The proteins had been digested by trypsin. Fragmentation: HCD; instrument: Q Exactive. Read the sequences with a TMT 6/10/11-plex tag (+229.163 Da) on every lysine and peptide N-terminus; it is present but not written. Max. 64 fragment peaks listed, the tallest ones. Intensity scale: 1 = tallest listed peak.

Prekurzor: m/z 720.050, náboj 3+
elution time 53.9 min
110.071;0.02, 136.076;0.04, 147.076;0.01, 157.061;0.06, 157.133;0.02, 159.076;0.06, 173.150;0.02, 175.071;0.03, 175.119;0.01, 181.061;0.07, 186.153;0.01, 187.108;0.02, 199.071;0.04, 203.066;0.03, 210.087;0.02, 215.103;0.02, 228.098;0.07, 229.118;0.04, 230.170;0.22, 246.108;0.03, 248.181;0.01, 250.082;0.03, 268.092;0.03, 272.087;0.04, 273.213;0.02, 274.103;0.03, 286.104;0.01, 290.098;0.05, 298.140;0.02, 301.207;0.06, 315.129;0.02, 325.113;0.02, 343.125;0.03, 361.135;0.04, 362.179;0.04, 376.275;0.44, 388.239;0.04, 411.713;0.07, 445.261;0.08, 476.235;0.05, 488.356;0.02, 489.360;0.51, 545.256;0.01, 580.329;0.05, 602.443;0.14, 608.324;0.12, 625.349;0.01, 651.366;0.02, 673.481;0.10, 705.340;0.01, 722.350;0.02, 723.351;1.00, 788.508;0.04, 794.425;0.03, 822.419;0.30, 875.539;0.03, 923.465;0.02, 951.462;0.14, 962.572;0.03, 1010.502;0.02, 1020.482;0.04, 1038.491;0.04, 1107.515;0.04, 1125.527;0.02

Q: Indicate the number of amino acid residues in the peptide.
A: 17 amino acid residues.

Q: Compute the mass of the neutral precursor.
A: A neutral mass of 2157.128 Da follows from (m/z − 1.00728) × 3.

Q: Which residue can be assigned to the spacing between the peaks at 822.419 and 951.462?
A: Gap of 129.043 observed, consistent with residue mass 129.043 for glutamate (E).

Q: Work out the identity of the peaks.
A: 723.351: b5 | 489.360: y2 | 376.275: y1 | 822.419: b6 | 230.170: tag ion | 602.443: y3 | 951.462: b7 | 608.324: b4 | 673.481: y4 | 445.261: b3 | 228.098: SSA-H2O internal | 157.061: SS-H2O internal | 301.207: b1 | 159.076: SA internal | 290.098: SSD internal | 580.329: a4 | 388.239: b2 | 1107.515: b9-H2O | 136.076: immonium Y | 229.118: VE internal | 272.087: SSD-H2O internal | 361.135: ASSD internal | 788.508: y5 | 1020.482: b8-H2O | 1038.491: b8 | 875.539: y6 | 962.572: y7 | 246.108: SSA internal | 274.103: SDA internal | 794.425: a6 | 203.066: SD internal | 175.071: SS internal | 273.213: a1 | 923.465: a7 | 187.108: DV-CO internal | 215.103: DV internal | 1010.502: a8 | 1125.527: b9 | 147.076: SS-CO internal | 705.340: b5-H2O

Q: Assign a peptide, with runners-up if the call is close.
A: ASGYDVESSASSDAILK
Confidence: firm
Lower-ranked matches: none close

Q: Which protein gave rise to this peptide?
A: Sulfurtransferase (KIW84_010268, A0A9D4YKE6, Pisum sativum), residues 198 to 214.